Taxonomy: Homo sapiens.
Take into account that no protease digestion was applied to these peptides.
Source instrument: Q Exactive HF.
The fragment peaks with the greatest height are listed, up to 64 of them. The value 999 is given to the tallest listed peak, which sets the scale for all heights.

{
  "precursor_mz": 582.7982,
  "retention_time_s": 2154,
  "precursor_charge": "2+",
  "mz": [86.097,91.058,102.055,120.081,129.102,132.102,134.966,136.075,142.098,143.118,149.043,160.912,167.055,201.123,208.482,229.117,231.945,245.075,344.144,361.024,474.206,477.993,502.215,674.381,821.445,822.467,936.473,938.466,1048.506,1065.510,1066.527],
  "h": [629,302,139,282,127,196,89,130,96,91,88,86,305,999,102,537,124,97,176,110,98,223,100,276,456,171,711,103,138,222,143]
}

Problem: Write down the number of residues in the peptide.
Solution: Length: 10 residues.

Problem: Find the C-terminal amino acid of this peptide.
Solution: Leucine or isoleucine, written L/I.

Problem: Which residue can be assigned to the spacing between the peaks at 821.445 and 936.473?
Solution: Delta = 115.028; match: aspartate (D) (residue mass 115.027).

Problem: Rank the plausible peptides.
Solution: VEDFGLRDTL (very high, 99%)

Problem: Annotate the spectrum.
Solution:
y1	132.10
y6	674.38
y7	821.45
y8	936.47
y9	1065.51
b2	229.12
b3	344.14
y9-NH3	1048.51
a2	201.12
internal-ED	245.08
Imm-L/I	86.10
Imm-E	102.06
Imm-F	120.08

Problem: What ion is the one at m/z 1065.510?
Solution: It is y9 at m/z 1065.510: the last 9 residues (EDFGLRDTL), charge 1+.

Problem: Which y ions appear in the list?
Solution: y1, y6, y7, y8 and y9.

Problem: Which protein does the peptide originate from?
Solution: Mitoguardin 1 (MIGA1, Q8NAN2), residues 310 to 319.

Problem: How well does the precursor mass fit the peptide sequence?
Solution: The mass error is -0.3 ppm, as the calculated m/z is 582.7984.